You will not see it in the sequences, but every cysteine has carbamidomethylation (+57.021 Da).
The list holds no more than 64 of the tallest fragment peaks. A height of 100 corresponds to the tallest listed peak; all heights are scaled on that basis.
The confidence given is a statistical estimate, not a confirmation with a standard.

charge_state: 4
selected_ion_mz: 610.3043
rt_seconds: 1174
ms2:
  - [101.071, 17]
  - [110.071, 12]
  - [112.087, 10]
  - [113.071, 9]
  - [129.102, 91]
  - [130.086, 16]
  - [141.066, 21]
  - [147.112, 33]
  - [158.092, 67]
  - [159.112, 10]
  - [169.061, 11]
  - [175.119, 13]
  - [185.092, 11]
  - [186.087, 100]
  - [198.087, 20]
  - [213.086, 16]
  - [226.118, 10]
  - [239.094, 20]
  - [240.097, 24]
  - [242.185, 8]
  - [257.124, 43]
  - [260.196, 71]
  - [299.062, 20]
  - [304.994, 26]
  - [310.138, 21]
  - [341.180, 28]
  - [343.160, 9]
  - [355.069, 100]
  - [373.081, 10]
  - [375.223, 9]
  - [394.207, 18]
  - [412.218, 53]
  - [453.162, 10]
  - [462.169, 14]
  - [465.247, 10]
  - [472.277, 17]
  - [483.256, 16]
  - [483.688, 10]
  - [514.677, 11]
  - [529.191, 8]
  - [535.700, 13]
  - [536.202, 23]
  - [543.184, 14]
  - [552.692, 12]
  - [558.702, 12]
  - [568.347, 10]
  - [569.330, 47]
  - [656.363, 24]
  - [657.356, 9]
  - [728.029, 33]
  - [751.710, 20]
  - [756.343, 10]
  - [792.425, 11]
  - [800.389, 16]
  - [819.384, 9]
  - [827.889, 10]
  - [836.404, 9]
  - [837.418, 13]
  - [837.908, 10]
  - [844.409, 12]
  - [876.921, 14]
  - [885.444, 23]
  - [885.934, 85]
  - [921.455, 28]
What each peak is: y1 +K at 147.112, y2 +L at 260.196, y3 +N(+0.98) at 375.223, y4 +P at 472.277, y5 +P at 569.330, y6 +S at 656.363, y17^2+ at 837.418, y18^2+ +P at 885.934, y19^2+ +A at 921.455, y22^3+ +PDK at 728.029, y23^3+ +A at 751.710, b2 +NA at 186.087, b3 +A at 257.124, b18^2+ at 827.889, y1-18 at 129.102, y1-17 at 130.086, y2-18 at 242.185, y16-17^2+ at 800.389, y18-18^2+ at 876.921, b2-17 at 169.061, b3-17 at 240.097, b18-17^2+ at 819.384, a2 at 158.092, int(SP) at 185.092, int(PD) at 213.086, int(APG) at 226.118, int(PPN(+0.98)) at 310.138, int(PDK) at 341.180, int(APDK) at 412.218, imm. Q at 101.071, imm. R-17 at 112.087
Proposed peptide: NAAPDKAPGSGDRVSGSSQSPPN(+0.98)LK (0.99)
PTMs: deamidation on N23; Chemical formula: C100H164N32O39; Monoisotopic mass: 2437.1833 Da; Mass error: +1.9 ppm; Measured neutral mass: 2437.188 Da

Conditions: The sample derives from Homo sapiens. The sample: material: ejaculated spermatozoa. Proteins were cut into peptides with trypsin. Peptide fragmentation: HCD.